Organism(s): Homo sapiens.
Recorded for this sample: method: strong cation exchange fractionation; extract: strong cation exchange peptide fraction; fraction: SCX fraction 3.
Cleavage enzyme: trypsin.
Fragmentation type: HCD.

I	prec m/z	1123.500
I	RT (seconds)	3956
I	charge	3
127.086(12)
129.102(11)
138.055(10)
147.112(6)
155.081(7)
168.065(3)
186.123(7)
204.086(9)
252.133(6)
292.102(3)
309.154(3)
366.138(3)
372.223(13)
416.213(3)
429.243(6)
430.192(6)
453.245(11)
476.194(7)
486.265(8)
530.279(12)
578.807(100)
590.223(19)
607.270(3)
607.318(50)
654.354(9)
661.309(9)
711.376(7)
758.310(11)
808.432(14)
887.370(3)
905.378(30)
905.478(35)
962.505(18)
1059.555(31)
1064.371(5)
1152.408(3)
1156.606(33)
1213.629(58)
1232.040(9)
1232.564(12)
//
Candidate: DEGKC(+57.02)PAFPNSC(+57.02)TC(+57.02)TQDSVGPPGPPGPAGGPGAK selected as M+1
Probability correct: 0.90
Theoretical neutral mass: 3366.4704 Da
Precursor neutral mass: 3367.478 Da (M+1 peak)
Ion assignments:
127.09,int(GP-CO)
129.10,y1-H2O
147.11,y1
155.08,int(GP)
186.12,int(GK)
252.13,int(GPP)
309.15,int(GPPG)
372.22,y4
429.24,y5
430.19,b4
453.25,y11 2+
476.19,int(C(+57.02)PAF)
486.27,y6
530.28,y13 2+
578.81,y14 2+
590.22,b5
607.32,y15 2+
654.35,y8
711.38,y9
758.31,b7
808.43,y10
887.37,b8-H2O
905.38,b8
905.48,y11
962.51,y12
1059.56,y13
1156.61,y14
1213.63,y15
1232.04,y26 2+